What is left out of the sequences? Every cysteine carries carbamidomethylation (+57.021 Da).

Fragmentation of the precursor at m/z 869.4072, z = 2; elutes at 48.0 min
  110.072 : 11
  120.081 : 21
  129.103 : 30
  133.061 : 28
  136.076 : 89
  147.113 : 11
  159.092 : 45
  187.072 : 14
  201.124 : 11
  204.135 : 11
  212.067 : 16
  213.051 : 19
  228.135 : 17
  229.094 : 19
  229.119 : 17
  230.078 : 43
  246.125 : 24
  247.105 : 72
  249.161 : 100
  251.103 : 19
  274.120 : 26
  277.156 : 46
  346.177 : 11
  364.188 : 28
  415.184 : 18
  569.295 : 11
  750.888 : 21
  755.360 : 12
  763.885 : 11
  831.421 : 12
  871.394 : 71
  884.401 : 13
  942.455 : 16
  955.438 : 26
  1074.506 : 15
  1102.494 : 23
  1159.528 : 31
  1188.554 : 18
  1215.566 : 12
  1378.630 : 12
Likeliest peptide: LYSWNNEDDKLINN (99%)
Formula: C76H112N20O27
Precursor mass error: -0.4 ppm
Matched intensity: 61%
Explained peaks:
133.06: y1
247.11: y2
831.42: y7
1074.51: y9
1188.55: y10
277.16: b2
364.19: b3
1378.63: b11
229.09: y2-18
230.08: y2-17
942.46: y8-18
346.18: b3-18
249.16: a2
228.14: int IN
246.13: int SW-28
251.10: int YS
274.12: int SW
136.08: immonium Y
159.09: immonium W
Probable co-eluting peptide: ADIDYGFAEADTTYGK (2+), giving y1 147.11, b2 187.07, y2 204.14, b4 415.18, y5 569.30, y7 755.36, y8 884.40, y9 955.44, y11 1159.53

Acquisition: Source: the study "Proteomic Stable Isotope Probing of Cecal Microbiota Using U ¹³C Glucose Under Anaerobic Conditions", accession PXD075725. Experimental condition: organism: mouse cecal microbiota; treatment: 100% U-13C glucose labelling; medium: deoxygenated M9 medium with 0.3 g/L sodium thioglycolate; setting: anaerobic incubation. The peptides come from proteins digested with trypsin. Run on Orbitrap Fusion Lumos, fragmented with HCD.